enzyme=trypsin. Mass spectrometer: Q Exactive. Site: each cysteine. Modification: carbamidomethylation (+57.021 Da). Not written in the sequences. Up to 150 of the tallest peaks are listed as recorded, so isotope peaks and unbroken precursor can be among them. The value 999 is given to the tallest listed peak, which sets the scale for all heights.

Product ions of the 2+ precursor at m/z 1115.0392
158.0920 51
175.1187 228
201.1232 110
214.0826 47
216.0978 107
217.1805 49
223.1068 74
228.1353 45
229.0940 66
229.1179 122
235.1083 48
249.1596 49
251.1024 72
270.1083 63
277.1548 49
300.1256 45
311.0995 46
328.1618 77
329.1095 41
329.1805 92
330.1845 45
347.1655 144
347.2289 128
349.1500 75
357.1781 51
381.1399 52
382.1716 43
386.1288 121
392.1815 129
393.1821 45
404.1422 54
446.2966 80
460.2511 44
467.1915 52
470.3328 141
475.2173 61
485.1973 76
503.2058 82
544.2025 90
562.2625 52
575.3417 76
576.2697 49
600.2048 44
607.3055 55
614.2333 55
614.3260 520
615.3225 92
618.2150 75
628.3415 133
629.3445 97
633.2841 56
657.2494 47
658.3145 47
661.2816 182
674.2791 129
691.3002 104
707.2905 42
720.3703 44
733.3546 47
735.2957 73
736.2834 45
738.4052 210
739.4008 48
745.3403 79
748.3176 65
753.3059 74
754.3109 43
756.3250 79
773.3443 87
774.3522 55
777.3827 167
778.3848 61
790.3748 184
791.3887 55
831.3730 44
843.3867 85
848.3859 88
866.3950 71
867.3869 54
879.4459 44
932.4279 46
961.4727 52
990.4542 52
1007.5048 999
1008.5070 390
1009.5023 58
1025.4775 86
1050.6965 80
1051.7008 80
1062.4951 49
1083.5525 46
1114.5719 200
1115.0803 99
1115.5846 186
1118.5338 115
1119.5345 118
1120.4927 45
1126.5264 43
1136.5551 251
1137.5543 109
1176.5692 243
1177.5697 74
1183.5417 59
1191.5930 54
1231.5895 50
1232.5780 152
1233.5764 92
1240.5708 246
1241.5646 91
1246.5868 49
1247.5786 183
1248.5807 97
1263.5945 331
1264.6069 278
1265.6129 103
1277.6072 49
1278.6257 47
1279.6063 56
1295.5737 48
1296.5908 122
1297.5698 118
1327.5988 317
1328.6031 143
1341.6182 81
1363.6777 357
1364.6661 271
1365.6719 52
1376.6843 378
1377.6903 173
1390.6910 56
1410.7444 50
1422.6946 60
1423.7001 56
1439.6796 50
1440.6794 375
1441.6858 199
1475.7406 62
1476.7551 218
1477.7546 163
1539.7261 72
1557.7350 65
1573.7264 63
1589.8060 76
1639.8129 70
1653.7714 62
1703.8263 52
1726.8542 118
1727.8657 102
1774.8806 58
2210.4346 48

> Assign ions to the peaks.
internal PGD (270.1083), b4-H2O (329.1095), y3 (347.2289), internal VQE (357.1781), b5-H2O (386.1288), internal YEV (392.1815), internal YEV 13C (393.1821), b5 (404.1422), y4 (446.2966), a6 (475.2173), b6-H2O (485.1973), b6 (503.2058), y5 (575.3417), internal PGDYEV (661.2816), b8-H2O (735.2957), y6 (738.4052), b8 (753.3059), b8 13C (754.3109), b9-H2O (848.3859), b9 (866.3950), y9 (1007.5048), y9 13C (1008.5070), y9 13C2 (1009.5023), y10-H2O (1118.5338), y10-NH3 (1119.5345), y10 (1136.5551), y10 13C (1137.5543), y11-H2O (1246.5868), y11-NH3 (1247.5786), y11-NH3 13C (1248.5807), y12 (1363.6777), y13 (1476.7551), y13 13C (1477.7546), y14 (1639.8129), y15 (1726.8542), y15 13C (1727.8657)

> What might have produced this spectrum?
DGSSGVSYIVQEPGDYEVSIK
Match confidence: 90%
Close rivals: none found

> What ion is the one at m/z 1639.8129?
The signal at m/z 1639.8129 corresponds to y14, namely the last 14 residues (YIVQEPGDYEVSIK), charge 1+.

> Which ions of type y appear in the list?
y3, y4, y5, y6, y9, y10, y12, y13, y14 and y15.

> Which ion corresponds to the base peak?
The peak at m/z 1007.5048 comes from y9, that is, the last 9 residues (PGDYEVSIK), charge 1+.